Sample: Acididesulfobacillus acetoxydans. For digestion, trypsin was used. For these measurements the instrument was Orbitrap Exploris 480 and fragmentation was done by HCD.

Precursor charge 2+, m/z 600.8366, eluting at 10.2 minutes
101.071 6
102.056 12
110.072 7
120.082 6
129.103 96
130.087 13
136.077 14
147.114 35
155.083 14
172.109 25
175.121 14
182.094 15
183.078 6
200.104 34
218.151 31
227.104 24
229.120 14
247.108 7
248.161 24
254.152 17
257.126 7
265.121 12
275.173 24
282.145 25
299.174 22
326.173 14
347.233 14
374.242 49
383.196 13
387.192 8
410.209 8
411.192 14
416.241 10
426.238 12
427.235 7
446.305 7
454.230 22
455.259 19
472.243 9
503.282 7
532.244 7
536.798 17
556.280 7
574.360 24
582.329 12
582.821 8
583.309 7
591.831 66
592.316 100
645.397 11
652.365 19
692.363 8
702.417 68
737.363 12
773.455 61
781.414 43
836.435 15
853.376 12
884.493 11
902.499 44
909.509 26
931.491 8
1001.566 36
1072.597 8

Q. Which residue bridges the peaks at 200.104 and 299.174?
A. Subtraction gives 99.070, which matches the residue mass of valine (V) (99.068).

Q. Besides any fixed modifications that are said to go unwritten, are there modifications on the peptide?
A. No reportable modification.

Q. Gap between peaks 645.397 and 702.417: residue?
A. It works out to 57.020, which fits glycine (G) (residue mass 57.021).

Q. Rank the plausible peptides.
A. QAVEAGAGAVVTK
ID confidence: high

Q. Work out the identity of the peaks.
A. 101.071 a(1), 102.056 E immonium, 129.103 y(1)-H2O, 130.087 y(1)-NH3, 147.114 y(1), 172.109 a(2), 182.094 b(2)-H2O, 183.078 b(2)-NH3, 200.104 b(2), 229.120 internal VE, 248.161 y(2), 257.126 internal AGAG, 282.145 b(3)-NH3, 299.174 b(3), 347.233 y(3), 410.209 b(4)-H2O, 411.192 b(4)-NH3, 446.305 y(4), 556.280 b(6), 574.360 y(6), 591.831 precursor-H2O++, 592.316 precursor-NH3++, 645.397 y(7), 702.417 y(8), 737.363 b(9)-H2O, 773.455 y(9), 836.435 b(10)-H2O, 884.493 y(10)-H2O, 902.499 y(10), 1001.566 y(11), 1072.597 y(12)

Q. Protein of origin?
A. Dihydroorotate dehydrogenase B (NAD(+)), catalytic subunit (DEACI_1593, A0A8S0X4N5), residues 38 to 50.

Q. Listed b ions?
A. b2, b3 and b6.

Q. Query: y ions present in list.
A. y1, y2, y3, y4, y6, y7, y8, y9, y10, y11 and y12.